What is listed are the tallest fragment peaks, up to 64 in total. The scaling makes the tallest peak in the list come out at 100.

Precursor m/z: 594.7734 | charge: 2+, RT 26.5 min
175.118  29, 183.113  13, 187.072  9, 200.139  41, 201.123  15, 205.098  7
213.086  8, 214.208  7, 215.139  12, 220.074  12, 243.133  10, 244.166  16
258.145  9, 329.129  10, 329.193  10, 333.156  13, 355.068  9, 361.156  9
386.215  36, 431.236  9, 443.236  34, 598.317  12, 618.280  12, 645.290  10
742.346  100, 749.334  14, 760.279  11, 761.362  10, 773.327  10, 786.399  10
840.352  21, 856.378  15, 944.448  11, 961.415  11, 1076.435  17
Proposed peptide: FGQNPSDNPGR, probability 0.99
Chemical formula: C49H73N17O18; Explained intensity: 38%; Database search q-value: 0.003; Neutral mass: 1187.532 Da; Order not fixed by the main ion series: F1-G2, S6-D7, P9-G10
Explained peaks:
175.118 → y1
329.193 → y3
443.236 → y4
645.290 → y6
742.346 → y7
856.378 → y8
205.098 → b2
333.156 → b3

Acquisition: Digestion enzyme: trypsin. The experiment used Q Exactive as its mass spectrometer.